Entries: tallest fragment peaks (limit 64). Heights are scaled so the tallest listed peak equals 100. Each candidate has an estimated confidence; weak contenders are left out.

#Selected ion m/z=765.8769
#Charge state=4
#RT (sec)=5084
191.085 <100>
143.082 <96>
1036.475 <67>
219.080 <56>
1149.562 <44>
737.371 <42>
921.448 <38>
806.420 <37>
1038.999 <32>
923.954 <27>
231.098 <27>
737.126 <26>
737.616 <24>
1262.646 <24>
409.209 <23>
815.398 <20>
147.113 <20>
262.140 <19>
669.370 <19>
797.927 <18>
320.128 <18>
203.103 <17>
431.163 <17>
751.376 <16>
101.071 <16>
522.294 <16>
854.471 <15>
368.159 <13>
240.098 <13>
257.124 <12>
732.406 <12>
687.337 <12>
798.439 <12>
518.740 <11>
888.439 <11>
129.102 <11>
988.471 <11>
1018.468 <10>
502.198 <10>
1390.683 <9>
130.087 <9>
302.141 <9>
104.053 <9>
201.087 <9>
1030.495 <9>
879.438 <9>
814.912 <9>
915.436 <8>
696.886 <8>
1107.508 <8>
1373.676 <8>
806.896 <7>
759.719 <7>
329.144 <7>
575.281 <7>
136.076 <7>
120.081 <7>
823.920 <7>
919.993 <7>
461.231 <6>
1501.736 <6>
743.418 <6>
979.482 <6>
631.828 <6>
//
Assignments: 147.11 (y1); 797.93 (y15++); 101.07 (immonium Q); 854.47 (y16++); 732.41 (y14++); 129.10 (y1-H2O); 130.09 (y1-NH3); 104.05 (immonium M); 696.89 (y13++); 136.08 (immonium Y); 919.99 (y17++); 743.42 (y7)
Proposed sequence: DPRTVYGGGCSEMLMAHAVTQLANRTPGK 0.90
Formula: C128H210N40O41S3; Calculated monoisotopic mass: 3059.4739 Da; Matched intensity: 12%; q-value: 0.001; Protein's organism: Mus musculus; Measured neutral mass: 3059.478 Da

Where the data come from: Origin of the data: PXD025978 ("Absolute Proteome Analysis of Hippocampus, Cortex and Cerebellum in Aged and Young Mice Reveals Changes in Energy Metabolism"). Derived from Mus musculus. Experimental condition: strain: C57BL/10J; extract: SDS lysate, MED FASP LysC and trypsin digest. Protease for the digest: trypsin. Instrument: Q Exactive HF, HCD.